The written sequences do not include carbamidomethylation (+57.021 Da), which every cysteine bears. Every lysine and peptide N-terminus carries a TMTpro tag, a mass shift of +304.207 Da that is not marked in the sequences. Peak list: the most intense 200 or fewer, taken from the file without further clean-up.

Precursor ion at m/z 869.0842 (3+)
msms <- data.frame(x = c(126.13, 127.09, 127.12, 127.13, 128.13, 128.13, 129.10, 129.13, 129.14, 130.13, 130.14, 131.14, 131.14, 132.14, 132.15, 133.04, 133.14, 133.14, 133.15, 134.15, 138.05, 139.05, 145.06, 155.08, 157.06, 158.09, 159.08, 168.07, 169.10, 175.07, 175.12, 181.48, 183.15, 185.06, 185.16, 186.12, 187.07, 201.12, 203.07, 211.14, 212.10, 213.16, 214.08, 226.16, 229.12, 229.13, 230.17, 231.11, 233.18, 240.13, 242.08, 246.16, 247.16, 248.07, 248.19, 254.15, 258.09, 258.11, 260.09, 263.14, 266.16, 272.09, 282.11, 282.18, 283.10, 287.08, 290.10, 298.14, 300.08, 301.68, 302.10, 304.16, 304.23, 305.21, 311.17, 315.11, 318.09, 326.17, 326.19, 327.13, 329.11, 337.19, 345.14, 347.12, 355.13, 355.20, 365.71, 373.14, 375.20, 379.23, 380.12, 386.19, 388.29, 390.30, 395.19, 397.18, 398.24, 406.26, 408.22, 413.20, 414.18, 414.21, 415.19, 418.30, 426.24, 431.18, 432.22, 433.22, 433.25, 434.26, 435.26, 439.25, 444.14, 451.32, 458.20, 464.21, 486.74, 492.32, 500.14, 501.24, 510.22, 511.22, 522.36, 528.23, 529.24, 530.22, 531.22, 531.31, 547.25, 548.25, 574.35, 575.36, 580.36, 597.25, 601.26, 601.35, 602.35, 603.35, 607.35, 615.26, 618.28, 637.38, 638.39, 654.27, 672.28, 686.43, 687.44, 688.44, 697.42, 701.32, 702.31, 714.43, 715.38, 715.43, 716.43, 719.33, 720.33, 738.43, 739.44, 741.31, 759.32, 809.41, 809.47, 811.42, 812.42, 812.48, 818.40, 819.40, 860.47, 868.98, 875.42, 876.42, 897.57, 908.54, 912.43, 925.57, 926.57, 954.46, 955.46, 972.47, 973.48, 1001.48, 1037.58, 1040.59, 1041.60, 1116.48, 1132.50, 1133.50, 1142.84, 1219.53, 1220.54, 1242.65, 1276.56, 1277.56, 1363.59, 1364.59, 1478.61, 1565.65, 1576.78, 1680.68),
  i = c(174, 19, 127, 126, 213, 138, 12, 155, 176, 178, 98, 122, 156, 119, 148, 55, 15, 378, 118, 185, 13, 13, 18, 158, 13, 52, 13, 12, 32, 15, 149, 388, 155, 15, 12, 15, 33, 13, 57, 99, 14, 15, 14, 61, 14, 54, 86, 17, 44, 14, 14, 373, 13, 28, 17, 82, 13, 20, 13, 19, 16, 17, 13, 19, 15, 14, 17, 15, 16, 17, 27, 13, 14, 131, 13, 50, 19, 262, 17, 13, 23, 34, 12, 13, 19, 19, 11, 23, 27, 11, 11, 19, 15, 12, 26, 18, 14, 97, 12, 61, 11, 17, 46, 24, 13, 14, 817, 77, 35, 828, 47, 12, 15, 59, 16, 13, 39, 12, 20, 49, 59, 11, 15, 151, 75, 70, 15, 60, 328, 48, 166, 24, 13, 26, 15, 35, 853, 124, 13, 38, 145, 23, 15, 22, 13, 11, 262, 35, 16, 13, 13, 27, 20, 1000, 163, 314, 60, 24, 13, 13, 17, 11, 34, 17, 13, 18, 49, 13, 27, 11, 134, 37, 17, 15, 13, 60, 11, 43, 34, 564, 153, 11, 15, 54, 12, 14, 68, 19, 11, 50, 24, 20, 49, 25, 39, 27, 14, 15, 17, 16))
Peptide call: EPALPLDSDSGSCPGVTAN(deam)GEAR - confident
Modifications: deamidation on N19
Formula: C101[13C]7H174N28[15N]2O42S
Precursor error: +0.4 ppm
Backbone bonds with an ion: 22 of 22
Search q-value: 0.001
Protein match: Rho guanine nucleotide exchange factor 2 (Arhgef2, Q60875)
Measured neutral mass: 2604.231 Da
Stretches of unproven order: none
Identified fragments: {"175.12": "y1", "246.16": "y2", "375.20": "y3", "432.22": "y4", "547.25": "y5", "618.28": "y6", "719.33": "y7", "818.40": "y8", "875.42": "y9", "972.47": "y10", "486.74": "y10 2+", "1132.50": "y11", "1219.53": "y12", "1276.56": "y13", "1363.59": "y14", "1478.61": "y15", "1565.65": "y16", "1680.68": "y17", "434.26": "b1", "531.31": "b2", "602.35": "b3", "715.43": "b4", "812.48": "b5", "925.57": "b6", "1040.59": "b7", "1242.65": "b9", "158.09": "y1-NH3", "229.13": "y2-NH3", "414.21": "y4-H2O", "415.19": "y4-NH3", "530.22": "y5-NH3", "601.26": "y6-NH3", "701.32": "y7-H2O", "702.31": "y7-NH3", "954.46": "y10-H2O", "955.46": "y10-NH3", "697.42": "b4-H2O", "406.26": "a1", "574.35": "a3", "687.44": "a4", "897.57": "a6", "127.09": "PG-CO internal", "145.06": "SG internal", "155.08": "PG internal", "159.08": "AN(deam)-CO internal", "169.10": "PA internal", "175.07": "DS-CO internal", "183.15": "LP-CO internal", "185.06": "DS-H2O internal", "187.07": "AN(deam) internal", "201.12": "VT internal", "203.07": "DS internal", "211.14": "LP internal", "229.12": "LD internal", "242.08": "DSG-H2O internal", "248.07": "SC internal", "254.15": "PGV internal", "258.09": "CP internal", "258.11": "GEA internal", "260.09": "DSG internal", "272.09": "SDS-H2O internal", "282.18": "PAL internal", "290.10": "SDS internal", "300.08": "DSD-H2O internal", "302.10": "N(deam)GE internal", "315.11": "CPG internal", "318.09": "DSD internal", "326.17": "PLD internal", "345.14": "TAN(deam)G internal", "347.12": "SDSG internal", "355.20": "PGVT internal", "373.14": "AN(deam)GE internal", "379.23": "PALP internal", "413.20": "PLDS internal", "414.18": "CPGV internal", "426.24": "PGVTA internal", "431.18": "LDSD internal", "439.25": "LPLD internal", "492.32": "PALPL internal", "528.23": "PLDSD internal", "607.35": "PALPLD internal", "615.26": "PLDSDS internal", "133.04": "imm. C(cam)", "305.21": "whole tag", "126.13": "tag reporter", "127.12": "tag reporter", "127.13": "tag reporter", "128.13": "tag reporter", "128.13": "tag reporter", "129.13": "tag reporter", "129.14": "tag reporter", "130.13": "tag reporter", "130.14": "tag reporter", "131.14": "tag reporter", "131.14": "tag reporter", "132.14": "tag reporter", "132.15": "tag reporter", "133.14": "tag reporter", "133.14": "tag reporter", "133.15": "tag reporter", "134.15": "tag reporter", "247.16": "y2 isotope", "433.22": "y4 isotope", "435.26": "b1 isotope", "529.24": "PLDSD internal isotope", "531.22": "y5-NH3 isotope", "548.25": "y5 isotope", "575.36": "a3 isotope", "603.35": "b3 isotope", "688.44": "a4 isotope", "716.43": "b4 isotope", "720.33": "y7 isotope", "819.40": "y8 isotope", "876.42": "y9 isotope", "926.57": "b6 isotope", "973.48": "y10 isotope", "1041.60": "b7 isotope", "1133.50": "y11 isotope", "1220.54": "y12 isotope", "1277.56": "y13 isotope", "1364.59": "y14 isotope"}

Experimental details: Organisms in this study: Homo sapiens and Mus musculus. Conditions of this sample: run type: fraction series; material: hippocampus; tmt channels: wild type and Crbn knockout mice (4 each); fraction: 7. Proteins were digested with trypsin. Tandem mass spectra were obtained on Orbitrap Eclipse by means of HCD fragmentation.